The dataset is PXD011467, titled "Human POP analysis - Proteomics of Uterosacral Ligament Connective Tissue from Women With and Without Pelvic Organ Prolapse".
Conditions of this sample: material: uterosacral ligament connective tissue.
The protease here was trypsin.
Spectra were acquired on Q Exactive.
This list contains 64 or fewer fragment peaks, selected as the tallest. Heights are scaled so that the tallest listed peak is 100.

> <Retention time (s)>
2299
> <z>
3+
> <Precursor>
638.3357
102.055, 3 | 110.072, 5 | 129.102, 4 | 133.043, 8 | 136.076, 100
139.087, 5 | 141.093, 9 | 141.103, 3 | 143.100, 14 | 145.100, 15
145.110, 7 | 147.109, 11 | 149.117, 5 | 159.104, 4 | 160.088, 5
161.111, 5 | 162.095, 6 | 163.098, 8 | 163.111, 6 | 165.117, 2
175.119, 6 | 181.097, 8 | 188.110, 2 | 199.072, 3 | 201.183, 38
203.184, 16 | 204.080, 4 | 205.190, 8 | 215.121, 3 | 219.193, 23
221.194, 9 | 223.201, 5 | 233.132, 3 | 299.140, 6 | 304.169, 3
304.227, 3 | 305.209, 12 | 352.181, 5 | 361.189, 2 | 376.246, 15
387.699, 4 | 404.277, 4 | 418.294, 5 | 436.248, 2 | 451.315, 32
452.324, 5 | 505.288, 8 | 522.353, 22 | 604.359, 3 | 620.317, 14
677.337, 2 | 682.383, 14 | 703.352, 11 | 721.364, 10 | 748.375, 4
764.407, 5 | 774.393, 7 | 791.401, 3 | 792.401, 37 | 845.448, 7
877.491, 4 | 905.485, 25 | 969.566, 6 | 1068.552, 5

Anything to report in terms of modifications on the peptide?
Yes, it carries an iTRAQ 8-plex tag on the N-terminus, carbamidomethylation on C9 and an iTRAQ 8-plex tag on K11.

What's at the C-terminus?
K (lysine).

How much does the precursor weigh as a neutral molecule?
Neutral mass = 3 × (m/z − 1.00728) = 1911.985 Da.

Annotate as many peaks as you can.
y1+ +K(+304.21) 451.315
y2+ +A 522.353
y3+ +C(+57.02) 682.383
y4+ +Y 845.448
b1+ +(+304.21)-A 376.246
b2+ +E 505.288
b3+ +D 620.317
b4+ +T 721.364
b5+ +A 792.401
b6+ +L 905.485
b7+ +Y 1068.552
b4-H2O+ 703.352
b5-H2O+ 774.393
a5+ 764.407
a6+ 877.491
imm(E) 102.055
imm(C(cam)) 133.043
imm(Y) 136.076
tag ion 305.209

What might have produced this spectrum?
(+304.21)-AEDTALYYC(+57.02)AK(+304.21)
Posterior probability: 99%